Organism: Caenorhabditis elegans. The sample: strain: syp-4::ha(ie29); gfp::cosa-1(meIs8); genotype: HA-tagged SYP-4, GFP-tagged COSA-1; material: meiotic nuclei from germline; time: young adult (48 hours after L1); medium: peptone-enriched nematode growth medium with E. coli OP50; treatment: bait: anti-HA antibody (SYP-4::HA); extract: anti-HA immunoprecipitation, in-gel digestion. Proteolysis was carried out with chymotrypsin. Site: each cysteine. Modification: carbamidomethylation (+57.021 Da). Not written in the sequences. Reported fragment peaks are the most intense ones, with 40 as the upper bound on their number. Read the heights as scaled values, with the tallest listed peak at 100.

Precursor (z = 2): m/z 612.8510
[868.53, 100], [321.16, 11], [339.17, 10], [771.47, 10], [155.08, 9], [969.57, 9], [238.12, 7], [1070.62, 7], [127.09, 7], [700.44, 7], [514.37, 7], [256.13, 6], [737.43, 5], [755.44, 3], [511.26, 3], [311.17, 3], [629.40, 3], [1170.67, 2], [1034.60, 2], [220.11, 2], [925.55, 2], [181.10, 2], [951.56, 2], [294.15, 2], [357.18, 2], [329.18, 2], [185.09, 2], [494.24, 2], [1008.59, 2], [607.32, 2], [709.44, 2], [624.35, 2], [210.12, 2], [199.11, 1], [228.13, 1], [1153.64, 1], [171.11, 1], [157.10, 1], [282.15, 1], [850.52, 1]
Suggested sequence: GPTTPAADRILL [near certain, 99%]
Modified residues: none
Chemical formula: C54H93N15O17
Calculated mass: 1223.6874 Da
Mass error: +0.0 ppm
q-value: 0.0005
Protein match: Glutamate dehydrogenase (gdh-1, Q23621)
Peptide ends: one end was not made by the enzyme
What each peak is:
y4: 514.37
y5: 629.40
y6: 700.44
y7: 771.47
y8: 868.53
y9: 969.57
y10: 1070.62
b2: 155.08
b3: 256.13
b4: 357.18
y8-H2O: 850.52
y9-H2O: 951.56
b3-H2O: 238.12
b4-H2O: 339.17
a2: 127.09
a3: 228.13
a4: 329.18
internal PT-CO: 171.11
internal PT-H2O: 181.10
internal PT: 199.11
internal PAADR: 511.26
internal PAADRI: 624.35